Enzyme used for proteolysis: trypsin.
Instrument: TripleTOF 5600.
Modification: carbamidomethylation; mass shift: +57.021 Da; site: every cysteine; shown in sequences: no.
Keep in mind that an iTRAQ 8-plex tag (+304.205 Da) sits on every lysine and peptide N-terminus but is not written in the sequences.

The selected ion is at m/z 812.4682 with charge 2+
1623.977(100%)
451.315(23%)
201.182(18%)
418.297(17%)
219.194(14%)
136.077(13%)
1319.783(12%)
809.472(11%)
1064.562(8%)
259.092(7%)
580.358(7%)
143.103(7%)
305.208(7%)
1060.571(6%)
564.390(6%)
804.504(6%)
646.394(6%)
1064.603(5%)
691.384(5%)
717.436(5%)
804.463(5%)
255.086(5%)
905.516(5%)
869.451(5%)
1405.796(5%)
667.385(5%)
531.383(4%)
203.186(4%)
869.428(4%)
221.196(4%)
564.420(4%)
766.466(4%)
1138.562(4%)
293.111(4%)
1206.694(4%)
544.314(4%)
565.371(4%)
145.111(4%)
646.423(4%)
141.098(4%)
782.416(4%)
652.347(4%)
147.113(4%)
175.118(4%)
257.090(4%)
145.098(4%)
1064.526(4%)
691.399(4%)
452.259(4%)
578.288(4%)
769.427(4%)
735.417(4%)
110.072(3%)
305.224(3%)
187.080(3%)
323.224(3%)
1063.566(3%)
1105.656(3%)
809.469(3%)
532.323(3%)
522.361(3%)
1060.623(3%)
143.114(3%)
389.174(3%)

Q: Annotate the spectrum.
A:
y1: 451.315
y2: 564.390
y8: 1206.694
b1: 418.297
b2: 531.383
b3: 646.394
b4: 717.436
b7: 1060.571
precursor: 1623.977
cleaved tag: 305.208

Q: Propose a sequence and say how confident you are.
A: LLDAVEDLK, 0.99
Probable second peptide in the scan: FAEINNAYEVLSDSEK (3+), giving y2 580.358, b3 652.347, y3 667.385, y4 782.416, y5 869.451, b7 1064.562